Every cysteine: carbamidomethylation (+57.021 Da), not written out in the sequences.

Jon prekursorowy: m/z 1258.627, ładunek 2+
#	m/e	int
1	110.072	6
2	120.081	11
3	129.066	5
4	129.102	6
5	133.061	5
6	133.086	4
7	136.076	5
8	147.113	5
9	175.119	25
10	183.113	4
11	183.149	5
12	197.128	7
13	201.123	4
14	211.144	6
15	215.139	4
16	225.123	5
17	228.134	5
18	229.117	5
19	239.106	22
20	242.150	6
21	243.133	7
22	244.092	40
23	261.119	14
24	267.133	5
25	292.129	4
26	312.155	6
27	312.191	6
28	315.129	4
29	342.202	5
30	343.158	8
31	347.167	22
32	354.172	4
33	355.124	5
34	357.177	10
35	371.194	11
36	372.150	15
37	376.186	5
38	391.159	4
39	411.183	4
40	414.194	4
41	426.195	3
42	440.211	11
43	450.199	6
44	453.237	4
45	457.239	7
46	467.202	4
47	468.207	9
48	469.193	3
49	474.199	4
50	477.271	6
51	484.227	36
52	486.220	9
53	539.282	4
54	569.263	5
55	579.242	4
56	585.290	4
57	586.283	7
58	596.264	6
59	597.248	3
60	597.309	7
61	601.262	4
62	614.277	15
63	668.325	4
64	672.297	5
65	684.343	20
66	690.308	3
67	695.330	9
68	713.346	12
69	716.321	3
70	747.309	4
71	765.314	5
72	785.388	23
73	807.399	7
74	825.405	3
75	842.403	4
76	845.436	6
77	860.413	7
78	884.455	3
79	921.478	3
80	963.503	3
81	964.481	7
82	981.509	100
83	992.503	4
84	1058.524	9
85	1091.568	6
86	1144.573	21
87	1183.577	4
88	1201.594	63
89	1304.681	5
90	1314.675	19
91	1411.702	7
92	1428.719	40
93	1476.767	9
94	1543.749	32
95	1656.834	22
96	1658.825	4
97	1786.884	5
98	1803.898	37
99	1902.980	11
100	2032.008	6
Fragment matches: y1 +R 175.119, y3 +GD 347.167, y4 +H 484.227, y5 +I 597.309, y6 +S 684.343, y7 +T 785.388, y8 +V 884.455, y9 +P 981.509, y10 +Y 1144.573, y11 +G 1201.594, y12 +L 1314.675, y13 +N 1428.719, y14 +D 1543.749, y15 +L 1656.834, y16 +F 1803.898, y17 +V 1902.980, y18 +E 2032.008, b2 +GA 129.066, b3 +D 244.092, b4 +Q 372.150, b6 +LE 614.277, b7 +V 713.346, b8 +F 860.413, y4-NH3 467.202, y9-H2O 963.503, y9-NH3 964.481, y11-H2O 1183.577, y13-NH3 1411.702, y16-NH3 1786.884, b4-NH3 355.124, b5-NH3 468.207, b6-H2O 596.264, b6-NH3 597.248, b7-H2O 695.330, b8-H2O 842.403, a6 586.283, internal VT-H2O 183.113, internal PV 197.128, internal VT 201.123, internal LE-CO 215.139, internal LE-H2O 225.123, internal NL 228.134, internal EV 229.117, internal QL 242.150, internal LE 243.133, internal ADQ 315.129, internal LEV 342.202, internal LDN 343.158, internal DQL 357.177, internal QLE 371.194, internal EVF 376.186, internal DQLE 486.220, imm(H) 110.072, imm(F) 120.081, imm(Y) 136.076
Possible peptides:
  GADQLEVFLDNLGYPVTSIHGDR (confident, 99%)
Elemental formula: C111H170N30O37
Monoisotopic mass: 2515.2343 Da
Explained intensity: 76%
Bonds covered: 20 of 22
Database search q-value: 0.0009
Protein match: RNA helicase (LOC118262446, A0A9R0EEX5)
Position in protein: 533-555
Order not fixed by the main ion series: G1-A2, G21-D22

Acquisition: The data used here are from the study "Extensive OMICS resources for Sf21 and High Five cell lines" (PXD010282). The study's record names Spodoptera frugiperda and Trichoplusia ni. The protease used was trypsin. Where isotope peaks gave a fragment's charge, it was converted to its singly charged m/z.